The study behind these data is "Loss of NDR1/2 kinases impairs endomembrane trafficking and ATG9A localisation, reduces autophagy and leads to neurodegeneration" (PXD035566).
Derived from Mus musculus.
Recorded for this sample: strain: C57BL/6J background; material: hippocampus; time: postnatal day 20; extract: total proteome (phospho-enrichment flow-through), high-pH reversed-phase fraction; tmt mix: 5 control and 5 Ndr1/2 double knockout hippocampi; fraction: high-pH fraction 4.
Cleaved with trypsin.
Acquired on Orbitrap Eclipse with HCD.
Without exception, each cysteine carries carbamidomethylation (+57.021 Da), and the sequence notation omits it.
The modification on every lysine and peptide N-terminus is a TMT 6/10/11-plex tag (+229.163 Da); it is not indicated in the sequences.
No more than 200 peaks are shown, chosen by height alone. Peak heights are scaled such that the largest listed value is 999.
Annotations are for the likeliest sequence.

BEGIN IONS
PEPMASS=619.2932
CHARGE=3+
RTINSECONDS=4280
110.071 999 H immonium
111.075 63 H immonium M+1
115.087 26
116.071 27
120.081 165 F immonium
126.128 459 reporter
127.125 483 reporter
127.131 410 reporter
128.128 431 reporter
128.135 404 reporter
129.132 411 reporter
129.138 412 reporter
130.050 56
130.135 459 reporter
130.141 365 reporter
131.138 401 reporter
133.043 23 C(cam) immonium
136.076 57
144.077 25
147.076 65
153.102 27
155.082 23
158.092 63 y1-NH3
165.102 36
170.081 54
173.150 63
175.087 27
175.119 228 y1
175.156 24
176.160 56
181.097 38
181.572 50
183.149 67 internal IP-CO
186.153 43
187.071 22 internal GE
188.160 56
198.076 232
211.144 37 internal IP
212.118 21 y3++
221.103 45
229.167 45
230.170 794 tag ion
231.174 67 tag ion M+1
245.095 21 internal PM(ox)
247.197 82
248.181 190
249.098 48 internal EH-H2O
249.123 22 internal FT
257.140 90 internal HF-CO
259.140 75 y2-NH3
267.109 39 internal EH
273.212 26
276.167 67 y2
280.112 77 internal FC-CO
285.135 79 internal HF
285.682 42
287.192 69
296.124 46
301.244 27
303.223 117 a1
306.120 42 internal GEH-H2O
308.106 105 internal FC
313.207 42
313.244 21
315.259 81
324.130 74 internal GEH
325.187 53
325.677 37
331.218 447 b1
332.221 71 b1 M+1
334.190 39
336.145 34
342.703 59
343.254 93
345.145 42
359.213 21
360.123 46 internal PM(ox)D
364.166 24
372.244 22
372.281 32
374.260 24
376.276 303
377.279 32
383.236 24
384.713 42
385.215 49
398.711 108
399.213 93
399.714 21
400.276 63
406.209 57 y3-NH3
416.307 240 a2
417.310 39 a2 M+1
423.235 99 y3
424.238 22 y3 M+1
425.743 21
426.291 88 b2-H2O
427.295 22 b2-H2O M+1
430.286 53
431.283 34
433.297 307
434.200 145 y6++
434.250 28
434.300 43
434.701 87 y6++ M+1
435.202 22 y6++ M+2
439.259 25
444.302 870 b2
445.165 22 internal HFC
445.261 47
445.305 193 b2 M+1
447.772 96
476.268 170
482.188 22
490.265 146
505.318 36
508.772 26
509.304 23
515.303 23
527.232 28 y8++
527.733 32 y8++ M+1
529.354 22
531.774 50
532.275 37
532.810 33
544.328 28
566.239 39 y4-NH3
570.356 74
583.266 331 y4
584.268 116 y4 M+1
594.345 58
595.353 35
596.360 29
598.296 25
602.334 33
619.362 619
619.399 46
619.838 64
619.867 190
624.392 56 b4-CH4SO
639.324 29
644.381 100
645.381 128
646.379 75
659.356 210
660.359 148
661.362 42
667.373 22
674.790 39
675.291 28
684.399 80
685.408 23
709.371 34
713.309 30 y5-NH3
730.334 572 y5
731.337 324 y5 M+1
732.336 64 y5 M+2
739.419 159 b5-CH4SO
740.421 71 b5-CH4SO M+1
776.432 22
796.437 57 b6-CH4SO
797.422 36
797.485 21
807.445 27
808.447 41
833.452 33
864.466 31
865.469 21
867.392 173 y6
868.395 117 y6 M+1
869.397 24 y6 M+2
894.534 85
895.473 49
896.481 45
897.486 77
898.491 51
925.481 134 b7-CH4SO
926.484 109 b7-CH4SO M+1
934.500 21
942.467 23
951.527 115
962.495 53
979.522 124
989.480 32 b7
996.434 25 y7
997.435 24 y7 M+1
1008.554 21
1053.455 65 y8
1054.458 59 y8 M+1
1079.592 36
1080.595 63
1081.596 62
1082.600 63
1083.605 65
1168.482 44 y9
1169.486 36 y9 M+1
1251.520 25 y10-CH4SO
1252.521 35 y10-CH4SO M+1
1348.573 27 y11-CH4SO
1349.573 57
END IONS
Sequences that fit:
  TIPM(ox)DGEHFCFTR | 99%
Chemical formula: C78[13C]4H123N20[15N]O24S2
Monoisotopic mass: 1854.8596 Da
Mass error: -1.0 ppm
Share of listed intensity explained: 63%
Bonds covered: 11 of 12
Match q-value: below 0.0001
From protein: Aldehyde dehydrogenase X, mitochondrial (Aldh1b1, Q9CZS1)
Measured neutral mass: 1854.858 Da